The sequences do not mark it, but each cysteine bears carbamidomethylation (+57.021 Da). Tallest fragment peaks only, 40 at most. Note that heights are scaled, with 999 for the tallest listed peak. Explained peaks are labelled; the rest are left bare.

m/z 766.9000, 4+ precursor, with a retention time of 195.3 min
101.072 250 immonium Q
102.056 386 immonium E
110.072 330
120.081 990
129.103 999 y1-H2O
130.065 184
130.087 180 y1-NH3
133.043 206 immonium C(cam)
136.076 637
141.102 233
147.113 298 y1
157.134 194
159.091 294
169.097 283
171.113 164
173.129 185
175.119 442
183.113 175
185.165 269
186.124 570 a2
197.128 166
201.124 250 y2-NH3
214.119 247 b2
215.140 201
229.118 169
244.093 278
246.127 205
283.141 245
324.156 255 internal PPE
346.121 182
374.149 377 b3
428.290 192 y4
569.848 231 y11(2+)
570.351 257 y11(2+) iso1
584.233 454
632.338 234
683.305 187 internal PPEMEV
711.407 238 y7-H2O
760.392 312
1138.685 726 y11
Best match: NVCLPPEMEVALTEDQVPALKTEAPLAK with an M+1 precursor
Probability: 60%
Measured neutral mass: 3063.571 Da (M+1 peak)

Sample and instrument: The material is from Homo sapiens. Sample details: material: peripheral blood mononuclear cells; treatment: inflammatory stimulation plus dexamethasone; extract: cytoplasmic proteins. Cleavage enzyme: trypsin. The spectra were recorded with HCD fragmentation.